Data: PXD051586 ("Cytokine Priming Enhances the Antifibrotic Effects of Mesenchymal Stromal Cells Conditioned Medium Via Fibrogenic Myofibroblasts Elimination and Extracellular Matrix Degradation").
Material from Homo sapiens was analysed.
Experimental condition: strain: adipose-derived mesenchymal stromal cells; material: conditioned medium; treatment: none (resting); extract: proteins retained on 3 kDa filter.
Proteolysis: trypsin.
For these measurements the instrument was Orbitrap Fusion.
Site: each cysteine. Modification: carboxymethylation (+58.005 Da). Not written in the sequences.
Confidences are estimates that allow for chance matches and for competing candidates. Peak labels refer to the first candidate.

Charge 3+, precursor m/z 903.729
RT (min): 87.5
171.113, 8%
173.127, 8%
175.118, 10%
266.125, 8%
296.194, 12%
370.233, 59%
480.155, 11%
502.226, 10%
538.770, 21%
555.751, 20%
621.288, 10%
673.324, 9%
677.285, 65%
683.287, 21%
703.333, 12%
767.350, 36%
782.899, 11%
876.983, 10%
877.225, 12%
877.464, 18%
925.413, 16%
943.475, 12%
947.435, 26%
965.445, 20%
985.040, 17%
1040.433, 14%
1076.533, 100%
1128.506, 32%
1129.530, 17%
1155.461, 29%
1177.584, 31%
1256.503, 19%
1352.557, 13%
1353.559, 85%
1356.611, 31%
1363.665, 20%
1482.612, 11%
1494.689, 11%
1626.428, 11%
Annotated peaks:
m/z 175.118: y1+
m/z 683.287: y5+
m/z 925.413: y7+
m/z 1040.433: y8+
m/z 1155.461: y9+
m/z 1256.503: y10+
m/z 1353.559: y11+
m/z 677.285: y11++
m/z 1482.612: y12+
m/z 266.125: b2+
m/z 767.350: b6+
m/z 965.445: b8+
m/z 1128.506: b9+
m/z 1356.611: b11+
m/z 947.435: b8-H2O+
m/z 555.751: b9-H2O++
m/z 502.226: PQEF internal
Putative peptide: HQPQEFPTYVEPTN(+0.98)DEICEAFR
Probability: 0.99
Close rivals: none
Modified residues: deamidation on N14